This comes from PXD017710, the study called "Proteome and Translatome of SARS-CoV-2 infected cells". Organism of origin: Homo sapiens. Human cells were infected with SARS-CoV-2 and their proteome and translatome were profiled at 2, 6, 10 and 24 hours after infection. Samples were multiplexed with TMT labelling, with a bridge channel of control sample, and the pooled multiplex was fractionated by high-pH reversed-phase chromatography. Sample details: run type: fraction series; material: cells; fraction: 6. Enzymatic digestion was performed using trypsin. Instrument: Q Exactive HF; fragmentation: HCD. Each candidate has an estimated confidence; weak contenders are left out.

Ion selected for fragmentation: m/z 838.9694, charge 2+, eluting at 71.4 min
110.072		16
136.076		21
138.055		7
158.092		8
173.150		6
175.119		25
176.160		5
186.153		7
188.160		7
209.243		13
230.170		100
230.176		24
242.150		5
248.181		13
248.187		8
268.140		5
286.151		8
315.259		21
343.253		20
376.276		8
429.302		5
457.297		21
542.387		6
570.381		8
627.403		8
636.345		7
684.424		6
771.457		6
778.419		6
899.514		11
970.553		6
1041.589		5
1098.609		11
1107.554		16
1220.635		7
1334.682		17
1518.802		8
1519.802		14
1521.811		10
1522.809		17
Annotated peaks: 136.076: immonium Y | 158.092: y_1-NH3 | 175.119: y_1 | 230.170: whole tag | 242.150: internal LQ | 286.151: y_2-NH3 | 315.259: a_1 | 343.253: b_1 | 429.302: a_2 | 457.297: b_2 | 542.387: a_3 | 570.381: b_3 | 627.403: b_4 | 636.345: y_5 | 684.424: b_5 | 771.457: b_6 | 778.419: y_7 | 899.514: b_7 | 970.553: b_8 | 1041.589: b_9 | 1098.609: b_10 | 1107.554: y_11 | 1220.635: y_12 | 1334.682: y_13
Candidate: [+229.1629]-INLGGSQAAGYLQR
Match confidence: near certain
Modified residues: a TMT 6/10/11-plex tag on the N-terminus; Calculated mass: 1675.9209 Da; Precursor error: +2.0 ppm; Share of listed intensity explained: 67%; Cleavages seen: 11 of 13; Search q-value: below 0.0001; Protein match: Actin-related protein 5 (ACTR5, Q9H9F9); Precursor neutral mass: 1675.924 Da